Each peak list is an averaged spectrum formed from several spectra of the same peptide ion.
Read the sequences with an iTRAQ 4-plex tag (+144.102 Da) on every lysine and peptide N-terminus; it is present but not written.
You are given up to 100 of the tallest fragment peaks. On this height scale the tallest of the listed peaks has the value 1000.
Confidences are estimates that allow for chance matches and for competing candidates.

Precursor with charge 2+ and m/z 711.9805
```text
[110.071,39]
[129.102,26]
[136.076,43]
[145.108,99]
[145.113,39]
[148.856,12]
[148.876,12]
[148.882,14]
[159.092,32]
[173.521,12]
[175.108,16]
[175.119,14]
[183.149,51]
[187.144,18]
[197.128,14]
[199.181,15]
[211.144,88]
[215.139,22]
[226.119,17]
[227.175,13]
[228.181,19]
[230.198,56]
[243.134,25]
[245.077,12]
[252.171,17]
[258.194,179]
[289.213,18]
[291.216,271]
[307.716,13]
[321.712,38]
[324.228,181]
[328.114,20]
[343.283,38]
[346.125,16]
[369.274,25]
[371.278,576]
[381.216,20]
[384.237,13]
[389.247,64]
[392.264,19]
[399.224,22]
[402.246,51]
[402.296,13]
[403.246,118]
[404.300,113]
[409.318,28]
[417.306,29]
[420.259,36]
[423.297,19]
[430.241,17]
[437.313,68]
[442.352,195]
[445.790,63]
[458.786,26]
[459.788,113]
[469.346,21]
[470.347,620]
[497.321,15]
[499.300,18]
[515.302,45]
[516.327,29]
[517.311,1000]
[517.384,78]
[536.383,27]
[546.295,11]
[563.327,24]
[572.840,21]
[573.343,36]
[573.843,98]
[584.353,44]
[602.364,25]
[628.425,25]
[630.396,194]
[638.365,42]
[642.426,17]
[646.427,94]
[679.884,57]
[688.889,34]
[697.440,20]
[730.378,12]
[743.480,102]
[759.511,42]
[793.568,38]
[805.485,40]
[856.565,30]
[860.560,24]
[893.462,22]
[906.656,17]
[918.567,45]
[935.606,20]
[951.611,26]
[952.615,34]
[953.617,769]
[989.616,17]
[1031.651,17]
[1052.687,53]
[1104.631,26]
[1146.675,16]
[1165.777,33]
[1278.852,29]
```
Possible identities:
  LLVPILLPEK (prob. 99%)
Modified residues: only the fixed ones; Intensity explained: 68%; Order not fixed by the main ion series: none
Peaks accounted for: 145.108 -> whole tag | 183.149 -> internal PI-CO | 197.128 -> internal VP | 199.181 -> internal IL-CO | 211.144 -> internal PI | 227.175 -> internal IL | 230.198 -> a1 | 258.194 -> b1 | 291.216 -> y1 | 324.228 -> internal PIL | 343.283 -> a2 | 371.278 -> b2 | 402.246 -> y2-H2O | 420.259 -> y2 | 423.297 -> internal LVPI | 437.313 -> internal PILL | 442.352 -> a3 | 470.347 -> b3 | 499.300 -> y3-H2O | 517.311 -> y3 | 630.396 -> y4 | 743.480 -> y5 | 793.568 -> b6 | 856.565 -> y6 | 906.656 -> b7 | 935.606 -> y7-H2O | 953.617 -> y7 | 1052.687 -> y8 | 1165.777 -> y9

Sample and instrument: Sample: Plasmodium falciparum. Peptide fragmentation: HCD.